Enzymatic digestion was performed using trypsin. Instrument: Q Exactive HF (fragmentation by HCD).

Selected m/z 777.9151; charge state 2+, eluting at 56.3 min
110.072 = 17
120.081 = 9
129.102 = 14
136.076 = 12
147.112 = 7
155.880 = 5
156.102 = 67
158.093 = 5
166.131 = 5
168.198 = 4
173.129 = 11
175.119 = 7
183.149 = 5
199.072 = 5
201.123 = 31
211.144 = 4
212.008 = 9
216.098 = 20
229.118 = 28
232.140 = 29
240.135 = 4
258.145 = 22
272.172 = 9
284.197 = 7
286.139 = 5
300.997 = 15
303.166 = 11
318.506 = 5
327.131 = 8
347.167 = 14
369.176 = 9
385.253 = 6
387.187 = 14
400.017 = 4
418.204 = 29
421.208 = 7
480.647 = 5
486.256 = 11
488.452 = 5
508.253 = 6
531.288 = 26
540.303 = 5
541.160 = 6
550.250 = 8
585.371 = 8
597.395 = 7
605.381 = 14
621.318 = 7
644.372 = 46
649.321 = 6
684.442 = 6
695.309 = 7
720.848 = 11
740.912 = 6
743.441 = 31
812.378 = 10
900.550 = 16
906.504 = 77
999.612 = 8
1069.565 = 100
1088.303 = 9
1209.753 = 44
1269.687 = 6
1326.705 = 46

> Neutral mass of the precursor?
Result 1553.816 Da; calc: (m/z − 1.00728) × 2.

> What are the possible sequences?
VEGK(lac)YYVLLADGR (0.90)

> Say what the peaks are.
136.08 [imm. Y], 158.09 [y1-NH3], 175.12 [y1], 201.12 [a2], 229.12 [b2], 232.14 [y2], 258.15 [a3], 286.14 [b3], 327.13 [internal YY], 347.17 [y3], 369.18 [internal EGK(lac)-H2O], 387.19 [internal EGK(lac)], 418.20 [y4], 421.21 [internal GK(lac)Y], 486.26 [b4], 531.29 [y5], 550.25 [internal EGK(lac)Y], 644.37 [y6], 649.32 [b5], 743.44 [y7], 812.38 [b6], 906.50 [y8], 1069.57 [y9], 1269.69 [y10], 1326.71 [y11]

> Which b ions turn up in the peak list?
b2, b3, b4, b5 and b6.

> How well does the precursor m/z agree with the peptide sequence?
Against the calculated m/z of 777.9118, the error is +4.3 ppm.

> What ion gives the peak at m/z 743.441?
Peak m/z 743.441 -> y7: the last 7 residues (VLLADGR), charge 1+.